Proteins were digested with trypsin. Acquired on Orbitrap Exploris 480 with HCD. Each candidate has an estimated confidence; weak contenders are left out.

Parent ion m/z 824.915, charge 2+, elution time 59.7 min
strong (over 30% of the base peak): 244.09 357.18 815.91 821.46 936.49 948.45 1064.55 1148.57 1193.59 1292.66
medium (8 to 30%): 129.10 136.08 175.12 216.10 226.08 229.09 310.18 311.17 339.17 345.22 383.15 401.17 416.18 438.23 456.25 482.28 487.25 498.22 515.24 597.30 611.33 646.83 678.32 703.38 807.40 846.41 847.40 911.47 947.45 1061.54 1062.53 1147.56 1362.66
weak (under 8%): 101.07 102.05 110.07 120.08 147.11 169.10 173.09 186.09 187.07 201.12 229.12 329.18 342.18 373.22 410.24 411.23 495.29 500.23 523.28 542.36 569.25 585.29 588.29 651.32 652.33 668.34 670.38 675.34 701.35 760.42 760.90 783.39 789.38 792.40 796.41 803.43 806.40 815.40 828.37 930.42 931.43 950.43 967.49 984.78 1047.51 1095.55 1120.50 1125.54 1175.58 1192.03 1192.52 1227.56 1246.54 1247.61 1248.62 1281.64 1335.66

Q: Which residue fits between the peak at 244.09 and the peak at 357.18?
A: The spacing comes out at 113.09. That corresponds to leucine or isoleucine (L/I), residue mass 113.08.

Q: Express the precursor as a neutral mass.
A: Using (m/z − 1.00728) × 2, the mass is 1647.815 Da.

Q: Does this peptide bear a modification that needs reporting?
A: Negative.

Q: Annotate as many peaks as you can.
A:
| m/z | ion |
|---|---|
| 175.12 | y1 +R |
| 345.22 | y3 +GI |
| 482.28 | y4 +H |
| 611.33 | y5 +E |
| 821.46 | y7 +PL |
| 936.49 | y8 +D |
| 1064.55 | y9 +Q |
| 1193.59 | y10 +E |
| 597.30 | y10 2+ |
| 1292.66 | y11 +V |
| 646.83 | y11 2+ |
| 703.38 | y12 2+ +I |
| 244.09 | b2 +EN |
| 357.18 | b3 +I |
| 456.25 | b4 +V |
| 585.29 | b5 +E |
| 828.37 | b7 +QD |
| 1047.51 | y9-NH3 |
| 1175.58 | y10-H2O |
| 226.08 | b2-H2O |
| 339.17 | b3-H2O |
| 438.23 | b4-H2O |
| 102.05 | a1 |
| 216.10 | a2 |
| 329.18 | a3 |
| 815.91 | p-H2O 2+ |
| 201.12 | VE-CO internal |
| 229.12 | VE internal |
| 101.07 | imm(Q) |
| 110.07 | imm(H) |

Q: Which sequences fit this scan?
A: ENIVEQDPLEHGIR
Match confidence: confident

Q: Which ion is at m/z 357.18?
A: Identity of m/z 357.18: b3 - the first 3 residues (ENI), charge 1+.

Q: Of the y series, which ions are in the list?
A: y1, y3, y4, y5, y7, y8, y9, y10, y11 and y12.

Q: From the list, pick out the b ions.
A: b2, b3, b4, b5 and b7.

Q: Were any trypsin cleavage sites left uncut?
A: The peptide contains none.